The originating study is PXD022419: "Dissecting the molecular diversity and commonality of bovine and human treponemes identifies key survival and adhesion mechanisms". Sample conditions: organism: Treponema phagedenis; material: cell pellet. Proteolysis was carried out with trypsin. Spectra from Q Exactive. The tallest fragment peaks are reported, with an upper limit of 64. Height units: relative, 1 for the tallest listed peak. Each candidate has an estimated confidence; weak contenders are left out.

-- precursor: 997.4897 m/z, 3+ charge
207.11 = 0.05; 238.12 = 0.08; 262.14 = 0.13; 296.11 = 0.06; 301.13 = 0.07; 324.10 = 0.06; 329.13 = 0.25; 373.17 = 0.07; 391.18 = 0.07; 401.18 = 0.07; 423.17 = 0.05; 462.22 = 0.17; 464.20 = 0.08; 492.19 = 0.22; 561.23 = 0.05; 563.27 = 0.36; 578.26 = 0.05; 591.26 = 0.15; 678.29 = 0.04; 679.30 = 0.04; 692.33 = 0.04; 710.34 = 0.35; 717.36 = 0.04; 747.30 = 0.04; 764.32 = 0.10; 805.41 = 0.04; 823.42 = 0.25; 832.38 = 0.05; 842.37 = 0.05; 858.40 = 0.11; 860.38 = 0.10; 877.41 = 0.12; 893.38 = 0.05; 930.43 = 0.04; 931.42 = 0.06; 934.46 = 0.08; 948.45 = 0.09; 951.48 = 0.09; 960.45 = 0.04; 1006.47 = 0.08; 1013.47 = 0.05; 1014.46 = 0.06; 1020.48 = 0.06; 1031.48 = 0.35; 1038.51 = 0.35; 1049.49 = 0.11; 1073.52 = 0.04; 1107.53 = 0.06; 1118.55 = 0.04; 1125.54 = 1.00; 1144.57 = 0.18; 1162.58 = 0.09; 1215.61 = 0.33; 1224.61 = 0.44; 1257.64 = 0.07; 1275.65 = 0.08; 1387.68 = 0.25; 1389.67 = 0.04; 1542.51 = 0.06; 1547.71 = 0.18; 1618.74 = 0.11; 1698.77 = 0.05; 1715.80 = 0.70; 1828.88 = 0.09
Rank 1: AYTNQADLATLLPAC(cam)YVSSQLFTAEDK - high, 99%
Modified residues: carbamidomethylation on C15
Theoretical neutral mass: 2989.4379 Da
Intensity explained: 85%
Bond coverage: 20 of 26
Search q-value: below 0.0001
Protein: ABC transporter, solute-binding protein (FUT82_11165, A0A0B7GQD9)
Residues whose order the peaks leave open: A1-Q5, A6-D7, D26-K27
Fragment matches:
| m/z | ion |
|---|---|
| 1125.54 | y10 |
| 1715.80 | y15 |
| 1224.61 | y11 |
| 563.27 | y5 |
| 710.34 | y6 |
| 1031.48 | b10-H2O |
| 1038.51 | y9 |
| 823.42 | y7 |
| 329.13 | internal PAC(cam) |
| 1387.68 | y12 |
| 492.19 | internal PAC(cam)Y |
| 1547.71 | y13 |
| 1144.57 | b11-H2O |
| 462.22 | y4 |
| 591.26 | internal PAC(cam)YV |
| 262.14 | y2 |
| 877.41 | b8 |
| 1049.49 | b10 |
| 1618.74 | y14 |
| 858.40 | y15^2+ |
| 860.38 | b8-NH3 |
| 764.32 | b7 |
| 948.45 | b9 |
| 951.48 | y8 |
| 1162.58 | b11 |
| 1828.88 | y16 |
| 1275.65 | b12 |
| 934.46 | y8-NH3 |
| 373.17 | y3-H2O |
| 1257.64 | b12-H2O |
| 391.18 | y3 |
| 1107.53 | y10-H2O |
| 296.11 | internal C(cam)Y-CO |
| 324.10 | internal C(cam)Y |
| 931.42 | b9-NH3 |
| 578.26 | b5 |
| 423.17 | internal C(cam)YV |
| 207.11 | a2 |
| 1698.77 | y15-NH3 |
| 561.23 | b5-NH3 |
| 747.30 | b7-NH3 |
| 692.33 | y6-H2O |
| 805.41 | y7-H2O |
| 930.43 | b9-H2O |
| 678.29 | internal PAC(cam)YVS |